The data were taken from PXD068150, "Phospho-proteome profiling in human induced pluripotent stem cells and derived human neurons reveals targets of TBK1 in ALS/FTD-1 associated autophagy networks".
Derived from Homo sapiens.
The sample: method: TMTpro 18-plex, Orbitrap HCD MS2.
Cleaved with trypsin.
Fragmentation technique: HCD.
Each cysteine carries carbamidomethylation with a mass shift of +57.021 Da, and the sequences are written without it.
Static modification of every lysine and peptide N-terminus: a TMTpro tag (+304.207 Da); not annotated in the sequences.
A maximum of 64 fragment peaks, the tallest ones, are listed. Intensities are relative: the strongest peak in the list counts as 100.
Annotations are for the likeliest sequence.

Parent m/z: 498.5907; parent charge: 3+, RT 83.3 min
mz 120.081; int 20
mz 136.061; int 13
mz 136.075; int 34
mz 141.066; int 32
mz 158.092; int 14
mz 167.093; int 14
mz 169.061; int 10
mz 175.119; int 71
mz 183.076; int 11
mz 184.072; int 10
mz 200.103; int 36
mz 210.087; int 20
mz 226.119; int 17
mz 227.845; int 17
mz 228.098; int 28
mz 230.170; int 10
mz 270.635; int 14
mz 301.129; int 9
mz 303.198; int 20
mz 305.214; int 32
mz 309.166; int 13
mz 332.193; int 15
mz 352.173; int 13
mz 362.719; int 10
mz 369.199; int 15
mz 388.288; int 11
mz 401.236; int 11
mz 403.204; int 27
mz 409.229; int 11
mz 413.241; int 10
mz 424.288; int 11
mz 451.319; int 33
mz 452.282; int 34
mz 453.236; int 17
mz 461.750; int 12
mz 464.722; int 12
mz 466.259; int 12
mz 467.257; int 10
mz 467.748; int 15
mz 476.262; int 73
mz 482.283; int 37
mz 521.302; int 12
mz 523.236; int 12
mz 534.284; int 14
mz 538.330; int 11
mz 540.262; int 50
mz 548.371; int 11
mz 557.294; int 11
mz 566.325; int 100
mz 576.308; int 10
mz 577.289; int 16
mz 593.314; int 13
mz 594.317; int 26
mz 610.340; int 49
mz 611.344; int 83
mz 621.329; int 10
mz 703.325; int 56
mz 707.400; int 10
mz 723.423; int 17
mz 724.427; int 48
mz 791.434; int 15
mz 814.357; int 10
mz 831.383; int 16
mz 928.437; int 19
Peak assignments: 175.119 [y1]; 403.204 [y3]; 540.262 [y4]; 270.635 [y4^2]; 703.325 [y5]; 831.383 [y6]; 928.437 [y7]; 464.722 [y7^2]; 452.282 [b1]; 566.325 [b2]; 791.434 [b4]; 158.092 [y1-NH3]; 523.236 [y4-NH3]; 814.357 [y6-NH3]; 424.288 [a1]; 538.330 [a2]; 120.081 [imm(F)]; 136.075 [imm(Y)]; 305.214 [cleaved tag]
Peptide call: FNPQYHNNR
Chance of being right: 99%
Close rivals: n/a
Modified residues: only the fixed ones; Formula: C60[13C]7H97N19[15N]2O18; Calculated mass: 1492.7496 Da; Precursor error: +0.4 ppm; Explained intensity: 38%; Bond coverage: 7 of 8; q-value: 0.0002; Protein match: SPATS2-like protein (SPATS2L, Q9NUQ6); Location: 437-445; Protein's organism: Homo sapiens; Stretches of unproven order: none